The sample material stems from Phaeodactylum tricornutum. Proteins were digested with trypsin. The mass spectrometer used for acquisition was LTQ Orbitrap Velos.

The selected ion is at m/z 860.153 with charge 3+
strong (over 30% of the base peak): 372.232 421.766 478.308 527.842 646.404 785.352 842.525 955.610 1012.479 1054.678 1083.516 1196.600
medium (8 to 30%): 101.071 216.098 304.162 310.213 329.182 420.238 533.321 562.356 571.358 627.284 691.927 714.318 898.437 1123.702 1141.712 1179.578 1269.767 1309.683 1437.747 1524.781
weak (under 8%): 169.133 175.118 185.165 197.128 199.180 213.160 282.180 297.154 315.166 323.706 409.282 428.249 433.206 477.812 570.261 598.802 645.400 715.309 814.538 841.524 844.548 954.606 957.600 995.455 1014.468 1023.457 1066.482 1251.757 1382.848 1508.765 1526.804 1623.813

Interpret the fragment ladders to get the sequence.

The uncharged mass of the precursor at m/z 860.153 (3+) is 2577.437 Da.

y ions read from the C-terminal end; the starting point is water plus a proton (19.018):
y1 175.118: +156.100 = R
y2 304.162: +129.044 = E
y3 433.206: +129.044 = E
y4 570.261: +137.055 = H
y5 627.284: +57.023 = G
y6 714.318: +87.034 = S
y7 785.352: +71.034 = A
y8 898.437: +113.085 = L/I
y9 1012.479: +114.042 = N
y10 1083.516: +71.037 = A
y11 1196.600: +113.084 = L/I
y12 1309.683: +113.083 = L/I
y13 1437.747: +128.064 = Q
y14 1524.781: +87.034 = S
Spacing between the final y ion and MH+: 1053.66 = a gap (residues unknown)

b series, read from the N-terminus, starting from a proton (1.007):
b1 420.238: +419.231 = D with the terminal +304.21
b2 533.321: +113.083 = L/I
b3 646.404: +113.083 = L/I
b5 842.525: +196.121 = possibly P + V
b6 955.610: +113.085 = L/I
b7 1054.678: +99.068 = V
b8 1141.712: +87.034 = S
b9 1269.767: +128.055 = Q
b10 1382.848: +113.081 = L/I

Reading, N- to C-terminus: [iTRAQ8plex]-DLL(196.121 Da)LVSQLLANLASGHEER (unresolved stretches are given as masses). Read L as L or I.

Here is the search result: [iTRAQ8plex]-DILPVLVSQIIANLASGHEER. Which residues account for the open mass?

196.121 = PV (calculated 196.121)
Calculated mass 2577.443 Da; observed 2577.437 Da.

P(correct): 0.99
Matched peaks: y(1)+ (175.12) | y(2)+ (304.16) | y(3)+ (433.21) | y(4)+ (570.26) | y(5)+ (627.28) | y(6)+ (714.32) | y(7)+ (785.35) | y(8)+ (898.44) | y(9)+ (1012.48) | y(10)+ (1083.52) | y(11)+ (1196.60) | y(11)++ (598.80) | y(12)+ (1309.68) | y(13)+ (1437.75) | y(14)+ (1524.78) | b(1)+ (420.24) | b(2)+ (533.32) | b(3)+ (646.40) | b(5)+ (842.53) | b(6)+ (955.61) | b(7)+ (1054.68) | b(8)+ (1141.71) | b(9)+ (1269.77) | b(10)+ (1382.85) | y(9)-NH3+ (995.46) | y(10)-NH3+ (1066.48) | y(11)-NH3+ (1179.58) | b(8)-H2O+ (1123.70) | b(9)-H2O+ (1251.76) | a(5)+ (814.54) | internal PV-CO (169.13) | internal VL-CO (185.17) | internal PV (197.13) | internal VL (213.16) | internal SQ (216.10) | internal VSQ-H2O (297.15) | internal LPV (310.21) | internal VSQ (315.17) | internal SQI (329.18) | internal PVLV (409.28) | internal LVSQ (428.25) | Q immonium (101.07)